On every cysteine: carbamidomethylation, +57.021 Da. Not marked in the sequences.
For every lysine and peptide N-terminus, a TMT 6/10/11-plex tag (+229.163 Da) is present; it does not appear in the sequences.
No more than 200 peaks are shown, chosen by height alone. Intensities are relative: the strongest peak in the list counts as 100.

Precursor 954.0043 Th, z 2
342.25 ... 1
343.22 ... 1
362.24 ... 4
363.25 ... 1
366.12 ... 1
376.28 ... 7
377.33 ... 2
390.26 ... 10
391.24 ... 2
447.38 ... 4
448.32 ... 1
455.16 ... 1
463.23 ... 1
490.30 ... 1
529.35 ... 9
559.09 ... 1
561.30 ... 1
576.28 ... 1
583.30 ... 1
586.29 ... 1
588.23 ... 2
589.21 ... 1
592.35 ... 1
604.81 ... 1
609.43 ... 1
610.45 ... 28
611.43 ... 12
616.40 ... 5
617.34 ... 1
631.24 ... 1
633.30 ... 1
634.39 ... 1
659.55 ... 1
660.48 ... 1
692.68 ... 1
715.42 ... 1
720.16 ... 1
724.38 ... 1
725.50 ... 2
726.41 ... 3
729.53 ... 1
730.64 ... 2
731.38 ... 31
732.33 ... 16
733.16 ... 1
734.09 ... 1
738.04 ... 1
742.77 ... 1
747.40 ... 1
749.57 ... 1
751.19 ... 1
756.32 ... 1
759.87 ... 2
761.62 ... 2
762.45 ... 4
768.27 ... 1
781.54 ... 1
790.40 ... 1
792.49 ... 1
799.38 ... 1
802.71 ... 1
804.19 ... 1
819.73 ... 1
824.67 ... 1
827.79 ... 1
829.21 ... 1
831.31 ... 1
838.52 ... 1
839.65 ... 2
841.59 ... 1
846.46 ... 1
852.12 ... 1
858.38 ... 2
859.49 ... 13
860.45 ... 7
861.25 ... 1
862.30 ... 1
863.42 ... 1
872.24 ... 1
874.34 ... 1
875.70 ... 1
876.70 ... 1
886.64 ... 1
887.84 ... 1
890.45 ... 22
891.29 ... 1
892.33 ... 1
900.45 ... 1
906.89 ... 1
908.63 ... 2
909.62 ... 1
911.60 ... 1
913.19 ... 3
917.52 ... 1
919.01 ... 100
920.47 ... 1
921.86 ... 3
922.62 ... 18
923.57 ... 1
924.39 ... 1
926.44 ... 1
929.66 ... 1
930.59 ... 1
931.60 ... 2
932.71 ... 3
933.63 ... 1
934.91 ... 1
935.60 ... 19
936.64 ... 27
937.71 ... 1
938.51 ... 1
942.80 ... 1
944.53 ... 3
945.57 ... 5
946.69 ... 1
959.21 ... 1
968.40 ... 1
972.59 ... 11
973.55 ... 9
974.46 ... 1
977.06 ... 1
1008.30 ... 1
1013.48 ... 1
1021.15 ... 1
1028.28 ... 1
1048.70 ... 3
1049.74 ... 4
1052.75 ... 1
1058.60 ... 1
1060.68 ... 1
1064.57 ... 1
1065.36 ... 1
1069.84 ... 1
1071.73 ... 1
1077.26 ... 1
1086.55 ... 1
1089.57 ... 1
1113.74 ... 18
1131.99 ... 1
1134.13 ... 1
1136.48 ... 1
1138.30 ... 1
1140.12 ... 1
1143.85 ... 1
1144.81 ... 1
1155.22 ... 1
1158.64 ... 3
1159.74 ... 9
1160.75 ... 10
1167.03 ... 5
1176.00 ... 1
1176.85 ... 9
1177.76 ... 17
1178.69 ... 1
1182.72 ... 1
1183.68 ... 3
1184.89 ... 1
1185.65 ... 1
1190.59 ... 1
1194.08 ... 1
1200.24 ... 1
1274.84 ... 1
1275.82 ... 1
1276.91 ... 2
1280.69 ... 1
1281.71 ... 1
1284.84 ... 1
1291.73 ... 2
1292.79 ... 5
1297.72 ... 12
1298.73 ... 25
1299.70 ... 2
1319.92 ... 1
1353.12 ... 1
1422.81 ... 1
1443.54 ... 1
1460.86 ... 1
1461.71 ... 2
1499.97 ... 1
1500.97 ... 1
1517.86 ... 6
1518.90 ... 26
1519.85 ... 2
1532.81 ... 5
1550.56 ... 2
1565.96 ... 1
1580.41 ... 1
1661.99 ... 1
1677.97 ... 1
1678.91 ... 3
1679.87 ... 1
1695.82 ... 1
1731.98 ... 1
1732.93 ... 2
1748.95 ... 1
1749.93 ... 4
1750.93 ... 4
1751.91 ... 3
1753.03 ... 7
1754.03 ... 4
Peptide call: CPEDQLPLDYAK
Probability: 99%
Mods: only the fixed ones
Precursor mass error: +1.5 ppm
Backbone bonds with an ion: 9 of 11
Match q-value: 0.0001
Protein match: TNF receptor-associated factor 4 (TRAF4, Q9BUZ4)
Protein positions: 54-65
Species: Homo sapiens
Observed mass: 1905.994 Da
Order not shown by the fragments: P2-E3, P7-L8
Assignments: 362.24 [a1], 376.28 [y1], 377.33 [y1 13C], 390.26 [b1], 391.24 [b1 13C], 447.38 [y2], 448.32 [y2 13C], 610.45 [y3], 611.43 [y3 13C], 616.40 [b3], 617.34 [b3 13C], 725.50 [y4], 731.38 [b4], 732.33 [b4 13C], 859.49 [b5], 860.45 [b5 13C], 935.60 [y6], 944.53 [a6], 972.59 [b6], 1048.70 [y7], 1159.74 [y8-NH3], 1176.85 [y8], 1291.73 [y9], 1297.72 [b9], 1517.86 [y11]

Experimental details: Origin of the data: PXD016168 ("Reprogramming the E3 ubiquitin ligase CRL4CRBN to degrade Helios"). Species of origin: Homo sapiens. Sample conditions: run type: fraction series; strain: Jurkat; material: cells; health: T-cell acute lymphoblastic leukemia cell line; time: 4 hours; tmt channels: vehicle (DMSO) x3, ALV1 1 µM, ALV2 1 µM; fraction: 17. Cleaved with trypsin. MS/MS on Orbitrap Fusion Lumos, fragmentation by CID. Expect fragment mass errors of up to 0.5 m/z.